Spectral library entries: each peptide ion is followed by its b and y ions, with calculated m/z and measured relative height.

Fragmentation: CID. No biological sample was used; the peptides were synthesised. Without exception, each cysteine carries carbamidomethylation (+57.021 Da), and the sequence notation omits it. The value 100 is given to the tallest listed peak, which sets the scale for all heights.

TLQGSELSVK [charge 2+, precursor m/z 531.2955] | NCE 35
1. [215.14, 26] b_2
2. [246.18, 2] y_2
3. [288.17, 1] y_5(2+)
4. [331.69, 1] y_6(2+)
5. [333.21, 10] y_3
6. [343.20, 10] b_3
7. [360.20, 1] y_7(2+)
8. [400.22, 2] b_4
9. [424.23, 96] y_8(2+)
10. [446.30, 5] y_4
11. [480.77, 4] y_9(2+)
12. [487.25, 2] b_5
13. [575.34, 4] y_5
14. [616.29, 1] b_6
15. [662.37, 7] y_6
16. [719.39, 73] y_7
17. [729.38, 4] b_7
18. [816.41, 2] b_8
19. [847.45, 100] y_8
20. [915.48, 2] b_9
21. [960.54, 1] y_9

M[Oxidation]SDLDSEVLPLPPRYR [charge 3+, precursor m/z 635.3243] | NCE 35
1. [235.07, 8] b_2
2. [247.65, 1] y_3(2+)
3. [296.17, 1] y_4(2+)
4. [338.18, 1] y_2
5. [344.70, 8] y_5(2+)
6. [350.10, 9] b_3
7. [401.24, 1] y_6(2+)
8. [449.77, 29] y_7(2+)
9. [463.19, 6] b_4
10. [494.28, 1] y_3
11. [506.31, 30] y_8(2+)
12. [555.84, 37] y_9(2+)
13. [578.21, 11] b_5
14. [591.34, 5] y_4
15. [620.36, 14] y_10(2+)
16. [663.88, 77] y_11(2+)
17. [665.24, 14] b_6
18. [688.39, 3] y_5
19. [721.39, 100] y_12(2+)
20. [777.94, 73] y_13(2+)
21. [794.29, 3] b_7
22. [801.47, 1] y_6
23. [835.45, 79] y_14(2+)
24. [865.43, 1] b_15(2+)
25. [878.97, 34] y_15(2+)
26. [893.36, 3] b_8
27. [898.53, 2] y_7
28. [1006.44, 3] b_9
29. [1011.61, 1] y_8
30. [1103.49, 1] b_10
31. [1110.68, 1] y_9
32. [1216.58, 1] b_11
33. [1410.68, 1] b_13

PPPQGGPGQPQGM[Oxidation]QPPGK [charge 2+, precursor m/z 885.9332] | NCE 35
1. [292.17, 1] b_3
2. [301.19, 8] y_3
3. [398.24, 75] y_4
4. [420.22, 7] b_4
5. [477.25, 4] b_5
6. [478.24, 1] y_9(2+)
7. [526.30, 5] y_5
8. [534.27, 4] b_6
9. [542.27, 1] y_10(2+)
10. [570.78, 1] y_11(2+)
11. [619.30, 1] y_12(2+)
12. [631.32, 1] b_7
13. [647.81, 1] y_13(2+)
14. [673.33, 2] y_6
15. [676.32, 3] y_14(2+)
16. [688.34, 4] b_8
17. [730.36, 14] y_7
18. [740.35, 2] y_15(2+)
19. [788.88, 78] y_16(2+)
20. [816.40, 60] b_9
21. [837.41, 100] y_17(2+)
22. [858.41, 1] y_8
23. [913.45, 2] b_10
24. [955.47, 67] y_9
25. [1041.51, 13] b_11
26. [1083.53, 2] y_10
27. [1098.53, 3] b_12
28. [1140.55, 1] y_11
29. [1237.60, 14] y_12
30. [1245.57, 9] b_13
31. [1294.62, 6] y_13
32. [1351.64, 9] y_14
33. [1373.63, 67] b_14
34. [1470.68, 1] b_15
35. [1479.70, 1] y_15
36. [1576.75, 12] y_16
37. [1624.75, 1] b_17
38. [1673.81, 1] y_17

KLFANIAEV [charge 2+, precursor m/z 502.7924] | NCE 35
1. [242.19, 4] b_2
2. [247.13, 44] y_2
3. [318.17, 17] y_3
4. [344.21, 2] b_6(2+)
5. [379.73, 20] b_7(2+)
6. [389.25, 12] b_3
7. [431.25, 21] y_4
8. [444.25, 58] b_8(2+)
9. [460.29, 13] b_4
10. [545.29, 7] y_5
11. [574.33, 17] b_5
12. [616.33, 10] y_6
13. [687.42, 38] b_6
14. [758.46, 100] b_7
15. [763.40, 7] y_7
16. [876.48, 2] y_8
17. [887.50, 73] b_8